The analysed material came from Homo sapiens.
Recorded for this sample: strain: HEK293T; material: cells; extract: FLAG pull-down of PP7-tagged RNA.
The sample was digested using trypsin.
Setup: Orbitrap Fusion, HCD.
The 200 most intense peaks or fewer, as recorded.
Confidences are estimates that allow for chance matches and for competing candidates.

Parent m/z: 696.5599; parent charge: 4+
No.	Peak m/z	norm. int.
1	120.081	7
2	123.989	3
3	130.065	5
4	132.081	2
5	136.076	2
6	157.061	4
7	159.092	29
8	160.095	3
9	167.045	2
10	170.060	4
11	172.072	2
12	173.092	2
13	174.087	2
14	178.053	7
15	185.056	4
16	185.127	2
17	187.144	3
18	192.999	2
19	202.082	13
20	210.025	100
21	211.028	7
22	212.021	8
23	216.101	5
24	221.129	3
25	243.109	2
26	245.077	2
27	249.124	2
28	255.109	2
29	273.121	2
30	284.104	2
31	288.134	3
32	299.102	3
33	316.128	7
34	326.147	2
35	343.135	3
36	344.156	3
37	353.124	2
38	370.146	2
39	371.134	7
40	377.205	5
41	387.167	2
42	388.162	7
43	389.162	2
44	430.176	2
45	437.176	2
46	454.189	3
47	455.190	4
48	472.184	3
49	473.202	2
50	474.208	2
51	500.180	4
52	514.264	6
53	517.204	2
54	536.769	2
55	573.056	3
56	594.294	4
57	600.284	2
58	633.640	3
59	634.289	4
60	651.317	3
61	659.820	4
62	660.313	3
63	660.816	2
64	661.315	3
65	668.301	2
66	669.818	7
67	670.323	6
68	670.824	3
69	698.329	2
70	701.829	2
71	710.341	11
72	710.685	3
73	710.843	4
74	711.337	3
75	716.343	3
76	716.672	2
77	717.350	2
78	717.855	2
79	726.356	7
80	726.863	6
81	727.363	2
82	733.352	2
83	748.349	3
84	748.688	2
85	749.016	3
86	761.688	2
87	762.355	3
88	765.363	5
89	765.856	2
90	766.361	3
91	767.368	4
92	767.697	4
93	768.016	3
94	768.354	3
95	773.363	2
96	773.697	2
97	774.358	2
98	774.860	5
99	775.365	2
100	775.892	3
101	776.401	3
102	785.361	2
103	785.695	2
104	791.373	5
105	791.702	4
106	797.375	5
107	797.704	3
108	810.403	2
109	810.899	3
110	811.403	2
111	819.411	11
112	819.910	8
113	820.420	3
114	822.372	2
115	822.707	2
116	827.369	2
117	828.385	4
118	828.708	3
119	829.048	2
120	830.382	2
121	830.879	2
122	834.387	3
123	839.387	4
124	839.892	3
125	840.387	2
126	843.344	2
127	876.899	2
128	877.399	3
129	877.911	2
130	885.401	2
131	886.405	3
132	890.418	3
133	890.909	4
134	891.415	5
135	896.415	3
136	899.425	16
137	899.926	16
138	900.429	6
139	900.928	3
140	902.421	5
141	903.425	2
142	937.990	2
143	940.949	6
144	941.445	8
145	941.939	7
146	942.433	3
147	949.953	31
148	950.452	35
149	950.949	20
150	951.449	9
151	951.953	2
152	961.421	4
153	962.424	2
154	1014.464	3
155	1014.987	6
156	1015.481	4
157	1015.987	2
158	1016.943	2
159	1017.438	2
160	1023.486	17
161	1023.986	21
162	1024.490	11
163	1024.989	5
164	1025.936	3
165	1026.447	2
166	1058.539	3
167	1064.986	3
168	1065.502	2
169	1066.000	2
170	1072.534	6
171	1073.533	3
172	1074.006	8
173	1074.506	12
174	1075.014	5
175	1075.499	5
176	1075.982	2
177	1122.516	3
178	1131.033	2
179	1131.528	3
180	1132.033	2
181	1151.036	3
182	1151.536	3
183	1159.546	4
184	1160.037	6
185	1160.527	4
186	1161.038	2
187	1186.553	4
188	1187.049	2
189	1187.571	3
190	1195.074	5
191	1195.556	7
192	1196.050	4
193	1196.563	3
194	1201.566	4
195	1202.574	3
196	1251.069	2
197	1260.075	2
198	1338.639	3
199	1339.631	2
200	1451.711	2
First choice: YQGDGIVEDEEETMENNEEK[+8.0142]K[+8.0142]DR[+10.0083] (very likely, 90%)
PTMs: a heavy SILAC label on K20, a heavy SILAC label on K21 and a heavy SILAC label on R23
Monoisotopic mass: 2782.2086 Da
Error: +0.7 ppm
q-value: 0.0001
Source protein: Bcl-2-associated transcription factor 1 (BCLAF1, Q9NYF8)
Residues: 892-914
Taxon: Homo sapiens
Observed mass: 2782.210 Da
Residues whose order the peaks leave open: Y1-I6, D9-E10, N16-K21
Peaks accounted for:
185.127,y1
1058.539,y8
1187.571,y9
594.294,y9²⁺
659.820,y10²⁺
710.341,y11²⁺
774.860,y12²⁺
839.387,y13²⁺
961.421,y15²⁺
1025.936,y16²⁺
634.289,b6
733.352,b7
828.708,b21³⁺
651.317,y10-NH3²⁺
701.829,y11-NH3²⁺
830.382,y13-H2O²⁺
1016.943,y16-H2O²⁺
136.076,imm. Y
710.843,y11²⁺ 13C
775.365,y12²⁺ 13C
829.048,b21³⁺ 13C
830.879,y13-H2O²⁺ 13C
839.892,y13²⁺ 13C
840.387,y13²⁺ 13C2
1017.438,y16-H2O²⁺ 13C